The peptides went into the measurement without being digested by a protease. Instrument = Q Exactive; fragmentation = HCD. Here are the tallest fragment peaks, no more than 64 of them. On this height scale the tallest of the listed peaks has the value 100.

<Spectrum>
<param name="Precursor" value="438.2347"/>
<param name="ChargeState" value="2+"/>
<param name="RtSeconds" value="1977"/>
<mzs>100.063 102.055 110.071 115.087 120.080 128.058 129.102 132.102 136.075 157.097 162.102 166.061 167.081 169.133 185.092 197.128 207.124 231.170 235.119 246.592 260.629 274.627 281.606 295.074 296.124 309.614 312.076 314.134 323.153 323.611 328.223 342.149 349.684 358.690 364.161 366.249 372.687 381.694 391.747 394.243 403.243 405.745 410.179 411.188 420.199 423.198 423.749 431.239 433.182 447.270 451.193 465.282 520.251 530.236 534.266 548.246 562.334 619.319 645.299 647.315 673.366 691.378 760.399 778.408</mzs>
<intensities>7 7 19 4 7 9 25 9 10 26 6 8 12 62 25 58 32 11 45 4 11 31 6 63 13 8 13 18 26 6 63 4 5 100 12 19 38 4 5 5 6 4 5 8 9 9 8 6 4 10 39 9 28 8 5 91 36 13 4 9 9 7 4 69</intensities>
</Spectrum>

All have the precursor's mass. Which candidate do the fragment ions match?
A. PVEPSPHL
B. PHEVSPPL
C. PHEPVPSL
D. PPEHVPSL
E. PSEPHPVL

Answer: E
Matched fragment ions of the b and y series: 4 for A, 6 for B, 5 for C, 3 for D and 15 for E.

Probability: 99%
Peak assignments:
  102.055 imm. E
  110.071 imm. H
  132.102 y1+
  157.097 a2+
  167.081 b2-H2O+
  169.133 internal-PV-CO
  185.092 b2+
  197.128 internal-PV
  207.124 internal-PH-CO
  231.170 y2+
  235.119 internal-PH
  274.627 b5++
  296.124 b3-H2O+
  314.134 b3+
  323.153 b6++
  328.223 y3+
  364.161 internal-EPH
  372.687 b7++
  411.188 b4+
  431.239 internal-PHPV
  447.270 y4-H2O+
  451.193 internal-SEPH
  465.282 y4+
  520.251 a5+
  530.236 b5-H2O+
  548.246 b5+
  562.334 y5+
  645.299 b6+
  673.366 y6-H2O+
  691.378 y6+
  760.399 y7-H2O+
  778.408 y7+